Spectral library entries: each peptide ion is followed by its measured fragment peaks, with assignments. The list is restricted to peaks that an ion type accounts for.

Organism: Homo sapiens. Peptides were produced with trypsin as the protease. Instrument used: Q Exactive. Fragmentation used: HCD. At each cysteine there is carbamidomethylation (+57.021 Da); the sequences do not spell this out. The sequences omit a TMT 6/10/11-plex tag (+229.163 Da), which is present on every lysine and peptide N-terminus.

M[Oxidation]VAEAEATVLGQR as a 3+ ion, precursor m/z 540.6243
[158.092,16%] y1-NH3
[175.119,78%] y1
[230.170,100%] intact tag
[343.173,9%] y3-NH3
[360.199,34%] y3
[377.205,17%] b1
[456.257,11%] y4-NH3
[473.283,58%] y4
[476.273,29%] b2
[483.314,16%] b3-CH4SO
[547.310,22%] b3
[572.351,34%] y5
[612.355,33%] b4-CH4SO
[673.400,28%] y6
[676.351,50%] b4
[683.392,26%] b5-CH4SO
[744.436,25%] y7
[747.389,29%] b5
[812.436,21%] b6-CH4SO
[855.469,10%] y8-H2O
[876.435,16%] b6
Confidence in the match: high

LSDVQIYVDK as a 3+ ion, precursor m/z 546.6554
[136.076,62%] imm. Y
[230.171,39%] intact tag
[315.260,6%] a1
[343.255,10%] b1
[376.276,77%] y1
[430.288,6%] b2
[491.304,61%] y2
[527.303,2%] b3-H2O
[590.372,53%] y3
[616.387,4%] a4
[644.383,53%] b4
[744.446,14%] a5
[753.435,29%] y4
[772.442,100%] b5
[857.531,6%] a6
[866.519,5%] y5
[868.496,2%] b6-NH3
[885.527,16%] b6
Confidence in the match: high

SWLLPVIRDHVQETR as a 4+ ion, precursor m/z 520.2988
[158.093,7%] y1-NH3
[169.134,22%] int. PV-CO
[175.119,22%] y1
[197.129,15%] int. PV
[230.170,25%] intact tag
[259.140,5%] y2-NH3
[276.167,44%] y2
[289.207,8%] a1
[317.202,46%] b1
[405.209,7%] y3
[450.581,5%] y11+++
[466.315,6%] int. PVIR
[475.286,23%] a2
[485.271,9%] b2-H2O
[503.282,100%] b2
[516.244,6%] y4-NH3
[533.268,21%] y4
[568.793,5%] y9-NH3++
[577.308,16%] y9++
[581.342,15%] int. PVIRD
[588.371,24%] a3
[616.366,85%] b3
[626.841,12%] y10++
[632.339,7%] y5
[666.363,7%] y11-H2O++
[675.367,68%] y11++
[718.401,13%] int. PVIRDH
[723.923,3%] b10++
[729.452,11%] b4
[769.395,22%] y6
[884.421,9%] y7
[1136.578,3%] y9-NH3
Confidence in the match: high

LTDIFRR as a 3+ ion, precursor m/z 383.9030
[120.081,22%] imm. F
[157.108,2%] y1-H2O
[158.092,6%] y1-NH3
[175.119,63%] y1
[230.170,43%] intact tag
[231.134,2%] y3-NH3++
[239.647,13%] y3++
[287.676,4%] y4-NH3++
[296.190,89%] y4++
[304.177,2%] int. FR
[314.194,11%] y2-NH3
[315.260,19%] a1
[331.219,3%] y2
[343.254,32%] b1
[404.227,9%] y6++
[416.307,2%] a2
[426.290,11%] b2-H2O
[444.301,15%] b2
[461.262,55%] y3-NH3
[478.290,9%] y3
[541.319,2%] b3-H2O
[559.329,100%] b3
[574.345,12%] y4-NH3
[591.373,2%] y4
[672.415,4%] b4
[689.374,5%] y5-NH3
[790.422,7%] y6-NH3
[807.450,2%] y6
Confidence in the match: high